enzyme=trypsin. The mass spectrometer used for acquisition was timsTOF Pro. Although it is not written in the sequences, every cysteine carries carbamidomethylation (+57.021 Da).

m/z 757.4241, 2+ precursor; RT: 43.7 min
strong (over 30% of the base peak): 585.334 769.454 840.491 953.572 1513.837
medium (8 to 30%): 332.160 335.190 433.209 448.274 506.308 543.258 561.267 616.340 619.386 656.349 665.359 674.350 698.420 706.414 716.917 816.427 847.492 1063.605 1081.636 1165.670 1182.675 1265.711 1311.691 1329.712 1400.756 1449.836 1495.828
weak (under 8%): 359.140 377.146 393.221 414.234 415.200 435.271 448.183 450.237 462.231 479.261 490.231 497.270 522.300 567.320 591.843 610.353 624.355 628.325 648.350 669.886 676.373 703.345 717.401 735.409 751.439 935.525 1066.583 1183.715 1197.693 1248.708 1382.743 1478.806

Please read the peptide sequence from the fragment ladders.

The precursor has m/z 757.4241 and charge 2+, which gives a neutral mass of 1512.834 Da.

Reading the y ions from the C-terminus, with water plus a proton (19.018) as the start:
y 335.190: +316.172 = a gap, not read here
y 448.274: +113.084 = L/I
y 585.334: +137.060 = H
y 698.420: +113.086 = L/I
y 769.454: +71.034 = A
y 840.491: +71.037 = A
y 953.572: +113.081 = L/I
y 1081.636: +128.064 = Q
y 1182.675: +101.039 = T
y 1329.712: +147.037 = M(+15.99)
y 1400.756: +71.044 = A
Step from the final y ion to the whole peptide (MH+): 113.08 = L/I

The b ladder begins at 1.007 (a proton) and is read from the N-terminus:
b 332.160: +331.153 = a gap, not read here
b 433.209: +101.049 = T
b 561.267: +128.058 = Q
b 674.350: +113.083 = L/I
b 816.427: +142.077 = perhaps A + A

Result: LAM(+15.99)TQLAALHL[gap 316.172], incomplete where a mass is shown. I and L are not distinguished.

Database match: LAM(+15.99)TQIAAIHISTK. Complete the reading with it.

316.172: STK, 316.175 by calculation
Whole peptide: calculated 1512.833 Da, measured 1512.834.

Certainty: firm, 99%
Explained peaks: 840.491 [y8] | 585.334 [y5] | 953.572 [y9] | 769.454 [y7] | 1513.837 [p] | 1081.636 [y10] | 698.420 [y6] | 1329.712 [y12] | 561.267 [b5] | 1265.711 [y12-CH4SO] | 1063.605 [y10-H2O] | 448.274 [y4] | 1400.756 [y13] | 1182.675 [y11] | 1311.691 [y12-H2O] | 332.160 [b3] | 543.258 [b5-H2O] | 674.350 [b6] | 665.359 [y12^2] | 656.349 [b6-H2O] | 335.190 [y3] | 816.427 [b8] | 433.209 [b4] | 393.221 [internal AAIH] | 1382.743 [y13-H2O] | 610.353 [b6-CH4SO] | 497.270 [b5-CH4SO] | 415.200 [b4-H2O] | 751.439 [y7-H2O] | 567.320 [y5-H2O] | 490.231 [internal M(+15.99)TQI] | 591.843 [y11^2] | 414.234 [internal TQIA] | 448.183 [internal AM(+15.99)TQ] | 377.146 [internal M(+15.99)TQ] | 435.271 [internal AIHI]